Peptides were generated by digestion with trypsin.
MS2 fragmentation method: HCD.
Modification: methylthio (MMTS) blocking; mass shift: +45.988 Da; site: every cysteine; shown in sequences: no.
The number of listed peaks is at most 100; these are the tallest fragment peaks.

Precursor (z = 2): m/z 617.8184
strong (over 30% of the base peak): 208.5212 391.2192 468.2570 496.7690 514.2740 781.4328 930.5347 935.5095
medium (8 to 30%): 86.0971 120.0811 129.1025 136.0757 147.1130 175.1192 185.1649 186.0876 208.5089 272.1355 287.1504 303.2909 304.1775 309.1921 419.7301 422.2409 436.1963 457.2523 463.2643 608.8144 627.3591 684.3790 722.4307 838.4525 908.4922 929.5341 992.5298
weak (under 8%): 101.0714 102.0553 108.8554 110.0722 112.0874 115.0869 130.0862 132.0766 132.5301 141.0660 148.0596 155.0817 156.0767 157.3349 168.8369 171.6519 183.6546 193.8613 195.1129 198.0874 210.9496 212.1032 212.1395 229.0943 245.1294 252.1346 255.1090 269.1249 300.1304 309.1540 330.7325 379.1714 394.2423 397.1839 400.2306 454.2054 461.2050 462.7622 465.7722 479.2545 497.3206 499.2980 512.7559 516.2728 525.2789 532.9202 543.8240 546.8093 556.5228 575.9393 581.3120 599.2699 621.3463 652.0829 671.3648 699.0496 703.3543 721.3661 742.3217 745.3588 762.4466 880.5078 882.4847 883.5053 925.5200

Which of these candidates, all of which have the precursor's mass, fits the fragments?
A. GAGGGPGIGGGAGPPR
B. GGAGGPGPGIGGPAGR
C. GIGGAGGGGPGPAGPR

Candidate B. Looking at matched b and y ions, we get 14 for A, 20 for B and 2 for C.

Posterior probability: 99%
Interpreted peaks:
| m/z | ion |
|---|---|
| 86.0971 | immonium L/I |
| 112.0874 | immonium R-NH3 |
| 155.0817 | internal-GP |
| 175.1192 | y1+ |
| 186.0876 | b3+ |
| 212.1032 | internal-GGP |
| 252.1346 | internal-PGP |
| 269.1249 | internal-GGPG |
| 272.1355 | a5+ |
| 300.1304 | b5+ |
| 309.1540 | internal-GPGP |
| 379.1714 | b6-H2O+ |
| 391.2192 | y9++ |
| 397.1839 | b6+ |
| 400.2306 | y4+ |
| 419.7301 | y10++ |
| 422.2409 | internal-PGPGI |
| 436.1963 | b7-H2O+ |
| 454.2054 | b7+ |
| 457.2523 | y5+ |
| 468.2570 | y11++ |
| 496.7690 | y12++ |
| 514.2740 | y6+ |
| 525.2789 | y13++ |
| 608.8144 | p-H2O++ |
| 627.3591 | y7+ |
| 684.3790 | y8+ |
| 703.3543 | b10-H2O+ |
| 721.3661 | b10+ |
| 781.4328 | y9+ |
| 838.4525 | y10+ |
| 935.5095 | y11+ |
| 992.5298 | y12+ |